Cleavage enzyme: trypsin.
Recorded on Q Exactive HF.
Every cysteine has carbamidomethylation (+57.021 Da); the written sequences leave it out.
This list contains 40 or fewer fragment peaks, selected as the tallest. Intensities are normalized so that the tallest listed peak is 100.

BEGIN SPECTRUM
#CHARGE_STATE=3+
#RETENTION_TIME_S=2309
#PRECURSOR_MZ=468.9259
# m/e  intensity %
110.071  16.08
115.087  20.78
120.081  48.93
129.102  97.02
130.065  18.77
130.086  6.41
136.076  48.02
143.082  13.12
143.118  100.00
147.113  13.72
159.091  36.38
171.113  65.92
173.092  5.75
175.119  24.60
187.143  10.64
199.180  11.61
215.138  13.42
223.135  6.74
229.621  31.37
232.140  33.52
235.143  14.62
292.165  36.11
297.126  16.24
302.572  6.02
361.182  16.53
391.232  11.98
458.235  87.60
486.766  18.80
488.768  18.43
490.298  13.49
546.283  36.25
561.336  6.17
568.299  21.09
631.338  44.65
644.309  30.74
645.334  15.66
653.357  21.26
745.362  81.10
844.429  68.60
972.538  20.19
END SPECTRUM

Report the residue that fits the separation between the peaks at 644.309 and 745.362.
Delta = 101.053; match: threonine (T) (residue mass 101.048).

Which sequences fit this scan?
VAVYKVTWPEGR
Certainty: 99%
Other contenders: none

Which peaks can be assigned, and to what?
immonium Y 136.08, a2 143.12, immonium W 159.09, b2 171.11, y1 175.12, y4^2+ 229.62, y2 232.14, int. YK 292.17, y3 361.18, int. VYK 391.23, y4 458.24, y8^2+ 486.77, int. VYKV 490.30, b5 561.34, y9^2+ 568.30, y5 644.31, y11^2+ 653.36, y6 745.36, y7 844.43

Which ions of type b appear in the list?
b2 and b5.